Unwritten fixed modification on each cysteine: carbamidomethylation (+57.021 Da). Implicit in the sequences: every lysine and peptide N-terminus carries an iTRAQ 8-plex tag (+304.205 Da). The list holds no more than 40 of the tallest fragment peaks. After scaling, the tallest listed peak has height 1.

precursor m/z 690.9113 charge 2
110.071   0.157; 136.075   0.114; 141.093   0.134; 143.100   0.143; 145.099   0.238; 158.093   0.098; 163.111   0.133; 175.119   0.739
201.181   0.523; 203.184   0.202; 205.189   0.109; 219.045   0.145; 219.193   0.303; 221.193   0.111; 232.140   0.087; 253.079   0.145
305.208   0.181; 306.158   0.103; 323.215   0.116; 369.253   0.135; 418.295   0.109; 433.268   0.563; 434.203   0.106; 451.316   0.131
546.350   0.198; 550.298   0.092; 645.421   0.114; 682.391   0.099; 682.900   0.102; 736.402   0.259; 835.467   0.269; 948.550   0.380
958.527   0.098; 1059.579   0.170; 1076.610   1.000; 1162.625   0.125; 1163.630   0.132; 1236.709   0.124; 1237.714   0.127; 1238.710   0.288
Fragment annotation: 158.093 y(1)-NH3, 175.119 y(1), 433.268 b(1), 434.203 y(3)-NH3, 546.350 b(2), 550.298 y(4), 645.421 b(3), 682.391 parent-NH3++, 736.402 y(6), 835.467 y(7), 948.550 y(8)
Interpretation: QLVSVVFER
Posterior probability: 0.99
Formula: C56[13C]7H105N16[15N]O17; Precursor error: +0.1 ppm; Bond coverage: 5 of 8; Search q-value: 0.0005; Neutral mass: 1379.808 Da; Order not fixed by the main ion series: S4-V5, V6-E8

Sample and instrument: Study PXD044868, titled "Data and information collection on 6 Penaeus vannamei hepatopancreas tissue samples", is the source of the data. Organism: Penaeus vannamei. Sample details: material: hepatopancreas; treatment: white spot syndrome virus infection; time: 12 h post infection. Proteins were subjected to digestion with trypsin. The measurements were made on Q Exactive HF.